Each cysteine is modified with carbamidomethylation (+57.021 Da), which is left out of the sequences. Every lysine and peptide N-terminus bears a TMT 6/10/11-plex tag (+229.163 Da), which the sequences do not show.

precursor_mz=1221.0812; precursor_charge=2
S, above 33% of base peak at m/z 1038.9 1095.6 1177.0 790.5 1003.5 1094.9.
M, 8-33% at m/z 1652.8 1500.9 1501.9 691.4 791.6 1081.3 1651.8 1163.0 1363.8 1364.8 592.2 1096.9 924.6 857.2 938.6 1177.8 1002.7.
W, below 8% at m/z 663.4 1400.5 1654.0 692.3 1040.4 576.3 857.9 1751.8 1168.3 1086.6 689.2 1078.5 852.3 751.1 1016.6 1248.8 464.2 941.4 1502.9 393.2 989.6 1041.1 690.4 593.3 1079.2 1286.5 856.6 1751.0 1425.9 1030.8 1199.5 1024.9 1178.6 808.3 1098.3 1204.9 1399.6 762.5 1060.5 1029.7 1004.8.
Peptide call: YAQVVPEMTDHPDYEAIYA
Confidence in the match: confident, 99%
Error: +0.8 ppm; Intensity explained: 56%; Bond coverage: 14 of 18; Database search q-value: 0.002; Source protein: Thiol peroxidase (PAPYR_3549, A0ABQ8UNY7); Protein positions: 146-164; Observed mass: 2440.148 Da; Termini: one end was not made by the enzyme; Residues whose order the peaks leave open: P6-E7, M8-T9, P12-D13, E15-A16
Matched peaks:
1038.9,b16(2+)
1177.0,b18(2+)
790.5,b5
1094.9,b17(2+)
1500.9,b11
1501.9,b11+i
691.4,b4
791.6,b5+i
1651.8,y14
1363.8,b10
1364.8,b10+i
592.2,b3
857.2,b13(2+)
938.6,b14(2+)
663.4,a4
692.3,b4+i
1078.5,y9
1016.6,b7
1248.8,b9
464.2,b2
941.4,y8
393.2,b1
989.6,y17(2+)
593.3,b3+i
1751.0,y15
762.5,a5
1060.5,y9-H2O

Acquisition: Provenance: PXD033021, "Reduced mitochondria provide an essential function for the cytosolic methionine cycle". This sample is of Paratrimastix pyriformis origin. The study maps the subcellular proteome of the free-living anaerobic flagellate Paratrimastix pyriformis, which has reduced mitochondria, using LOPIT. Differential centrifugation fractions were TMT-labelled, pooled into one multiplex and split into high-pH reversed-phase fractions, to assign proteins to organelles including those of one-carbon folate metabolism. Conditions of this sample: material: cells; tmt channels: differential centrifugation subcellular fractions (LOPIT). Enzymatic digestion was performed using trypsin. These are CID spectra acquired on Orbitrap Fusion. Fragment m/z values are accurate only to about 0.5.